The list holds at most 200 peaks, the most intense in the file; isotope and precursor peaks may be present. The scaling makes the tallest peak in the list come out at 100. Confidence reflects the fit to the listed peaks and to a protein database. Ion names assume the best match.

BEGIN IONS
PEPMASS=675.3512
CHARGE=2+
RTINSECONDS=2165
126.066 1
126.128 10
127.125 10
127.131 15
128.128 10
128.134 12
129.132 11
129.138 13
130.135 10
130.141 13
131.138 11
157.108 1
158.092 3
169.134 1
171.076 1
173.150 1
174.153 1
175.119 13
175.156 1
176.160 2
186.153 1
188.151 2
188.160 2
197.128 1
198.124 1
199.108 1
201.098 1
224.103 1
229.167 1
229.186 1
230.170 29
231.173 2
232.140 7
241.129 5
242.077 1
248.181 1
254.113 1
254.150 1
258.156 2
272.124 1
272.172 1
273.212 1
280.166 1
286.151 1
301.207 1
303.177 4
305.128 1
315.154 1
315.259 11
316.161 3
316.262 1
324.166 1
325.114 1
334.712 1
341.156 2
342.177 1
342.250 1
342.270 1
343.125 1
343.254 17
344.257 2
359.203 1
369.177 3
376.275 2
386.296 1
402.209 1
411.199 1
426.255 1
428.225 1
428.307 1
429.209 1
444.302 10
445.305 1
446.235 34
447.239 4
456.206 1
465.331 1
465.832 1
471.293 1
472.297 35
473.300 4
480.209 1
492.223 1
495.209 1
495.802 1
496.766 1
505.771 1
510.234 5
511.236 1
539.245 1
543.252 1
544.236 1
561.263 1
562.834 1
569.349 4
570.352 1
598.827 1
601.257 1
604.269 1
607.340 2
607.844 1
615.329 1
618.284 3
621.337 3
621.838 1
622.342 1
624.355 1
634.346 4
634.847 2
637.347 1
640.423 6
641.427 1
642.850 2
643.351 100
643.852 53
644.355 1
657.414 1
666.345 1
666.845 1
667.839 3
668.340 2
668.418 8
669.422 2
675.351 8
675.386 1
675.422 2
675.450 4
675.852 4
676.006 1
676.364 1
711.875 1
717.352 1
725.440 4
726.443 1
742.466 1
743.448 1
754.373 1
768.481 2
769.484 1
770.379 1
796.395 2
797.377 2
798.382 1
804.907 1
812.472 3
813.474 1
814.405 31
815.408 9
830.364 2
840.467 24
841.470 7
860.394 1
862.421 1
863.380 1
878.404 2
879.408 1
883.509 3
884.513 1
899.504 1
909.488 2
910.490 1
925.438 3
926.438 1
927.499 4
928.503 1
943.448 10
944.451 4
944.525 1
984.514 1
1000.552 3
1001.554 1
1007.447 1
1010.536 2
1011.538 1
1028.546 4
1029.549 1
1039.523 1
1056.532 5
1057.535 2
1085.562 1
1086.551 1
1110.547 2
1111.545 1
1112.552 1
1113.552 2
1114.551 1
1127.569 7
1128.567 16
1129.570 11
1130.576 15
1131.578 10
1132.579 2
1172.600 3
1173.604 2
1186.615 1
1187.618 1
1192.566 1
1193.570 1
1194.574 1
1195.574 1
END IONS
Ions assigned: y1 +R at 175.119, y4 +STM(ox) at 510.234, y8 at 878.404, y9 +E at 1007.447, b1 +(tmt)-L at 343.254, b2 +E at 472.297, b3 +P at 569.349, b4 +V at 668.418, b5 +G at 725.440, b6 +D at 840.467, b7 +S at 927.499, b8 +T at 1028.546, y1-H2O at 157.108, y1-NH3 at 158.092, y2-CH4SO at 258.156, y2-NH3 at 305.128, y3-CH4SO at 359.203, y4-CH4SO at 446.235, y4-H2O at 492.223, y5-CH4SO at 561.263, y6-CH4SO at 618.284, y7-CH4SO at 717.352, y8-CH4SO at 814.405, y8-H2O at 860.394, y9-CH4SO at 943.448, b7-H2O at 909.488, b8-H2O at 1010.536, a1 at 315.259, a2 at 444.302, a4 at 640.423, a6 at 812.472, a7 at 899.504, a8 at 1000.552, parent-CH4SO 2+ at 643.351, parent-H2O 2+ at 666.345, parent 2+ at 675.351, int PVG at 254.150, int VGD at 272.124, int PVGD at 369.177, int PVGDS at 456.206, intact tag at 230.170, reporter at 126.128, reporter at 127.125, reporter at 127.131, reporter at 128.128, reporter at 128.134, reporter at 129.132, reporter at 129.138, reporter at 130.135, reporter at 130.141, reporter at 131.138, intact tag iso1 at 231.173, a1 iso1 at 316.262, b1 iso1 at 344.257, a2 iso1 at 445.305, y4-CH4SO iso1 at 447.239, b2 iso1 at 473.300, y4 iso1 at 511.236, b3 iso1 at 570.352, a4 iso1 at 641.427, parent-CH4SO 2+ iso1 at 643.852, parent-CH4SO 2+ iso2 at 644.355, parent-H2O 2+ iso1 at 666.845, b4 iso1 at 669.422, b5 iso1 at 726.443, a6 iso1 at 813.474, y8-CH4SO iso1 at 815.408, b6 iso1 at 841.470, y8 iso1 at 879.408, b7-H2O iso1 at 910.490, b7 iso1 at 928.503, y9-CH4SO iso1 at 944.451, a8 iso1 at 1001.554, b8-H2O iso1 at 1011.538, b8 iso1 at 1029.549
Potential peptides:
1) (tmt)-LEPVGDSTM(ox)R (high, 99%)
PTMs: a TMT 6/10/11-plex tag on the N-terminus and oxidation on M9 | Monoisotopic mass: 1348.6860 Da | Matched intensity: 74% | Order taken from the database: none

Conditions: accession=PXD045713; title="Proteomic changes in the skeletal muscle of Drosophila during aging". The material is from Drosophila melanogaster. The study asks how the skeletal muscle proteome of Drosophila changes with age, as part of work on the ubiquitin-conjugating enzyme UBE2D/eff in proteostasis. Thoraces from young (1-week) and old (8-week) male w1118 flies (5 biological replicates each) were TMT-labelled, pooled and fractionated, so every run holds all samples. Thoraces (50 per sample) homogenised in 8 M urea, LysC/trypsin digestion, TMT 10-plex labelling, pooled, basic pH reverse-phase fractionation, acidic pH C18 nanoLC-MS/MS on Orbitrap Fusion, data-dependent HCD. Sample conditions: run type: fraction series; strain: w1118; material: thorax (skeletal muscle), male; mixed conditions: age 1 week and 8 weeks; fraction: 11. The peptides result from digestion with trypsin. Fragmentation: HCD; instrument: Orbitrap Fusion.